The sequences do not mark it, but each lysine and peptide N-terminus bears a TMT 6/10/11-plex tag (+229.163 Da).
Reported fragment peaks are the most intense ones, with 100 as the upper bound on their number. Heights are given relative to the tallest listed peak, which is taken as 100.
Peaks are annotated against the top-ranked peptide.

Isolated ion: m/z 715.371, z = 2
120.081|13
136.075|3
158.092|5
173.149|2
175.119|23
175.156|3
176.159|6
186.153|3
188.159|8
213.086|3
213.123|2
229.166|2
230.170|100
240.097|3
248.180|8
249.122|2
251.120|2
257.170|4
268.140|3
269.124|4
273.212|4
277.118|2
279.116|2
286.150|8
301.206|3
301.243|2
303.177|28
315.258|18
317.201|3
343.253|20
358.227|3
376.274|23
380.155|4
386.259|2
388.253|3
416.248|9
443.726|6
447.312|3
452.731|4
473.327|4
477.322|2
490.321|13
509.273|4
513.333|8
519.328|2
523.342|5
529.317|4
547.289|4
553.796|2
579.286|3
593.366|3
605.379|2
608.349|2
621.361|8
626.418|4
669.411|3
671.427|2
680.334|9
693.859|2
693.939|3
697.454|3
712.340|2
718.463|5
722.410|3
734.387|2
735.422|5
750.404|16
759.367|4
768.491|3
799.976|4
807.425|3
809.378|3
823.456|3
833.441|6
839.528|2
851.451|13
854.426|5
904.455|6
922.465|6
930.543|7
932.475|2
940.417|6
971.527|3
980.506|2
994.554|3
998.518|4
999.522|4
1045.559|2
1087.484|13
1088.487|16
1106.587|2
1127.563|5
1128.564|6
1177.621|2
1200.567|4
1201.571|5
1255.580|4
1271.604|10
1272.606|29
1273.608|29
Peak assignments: {"y1 +R": 175.119, "y2 +Q": 303.177, "y4 +FE": 579.286, "y5 +T": 680.334, "y6 +E": 809.378, "y7 +M": 940.417, "y8 +F": 1087.484, "b1 +I": 343.253, "b2 +F": 490.321, "b3 +M": 621.361, "b4 +E": 750.404, "b5 +T": 851.451, "b6 +F": 998.518, "b7 +E": 1127.563, "y1-NH3": 158.092, "y2-NH3": 286.150, "b5-H2O": 833.441, "b6-H2O": 980.506, "a1": 315.258, "a3": 593.366, "a4": 722.410, "a5": 823.456, "immonium F": 120.081, "cleaved tag": 230.170, "b6+i": 999.522, "y8+i": 1088.487, "b7+i": 1128.564}
Call: IFMETFEQR (0.99)
Modified residues: only the fixed ones | Chemical formula: C62[13C]4H101N14[15N]O18S | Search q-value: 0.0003 | Taxon: Drosophila melanogaster

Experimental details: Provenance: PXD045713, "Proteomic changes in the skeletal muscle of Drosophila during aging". Biological source: Drosophila melanogaster. Experimental condition: run type: fraction series; strain: w1118; material: thorax (skeletal muscle), male; mixed conditions: age 1 week and 8 weeks; fraction: 4. Enzyme: trypsin. Instrument: Orbitrap Fusion; fragmentation: HCD.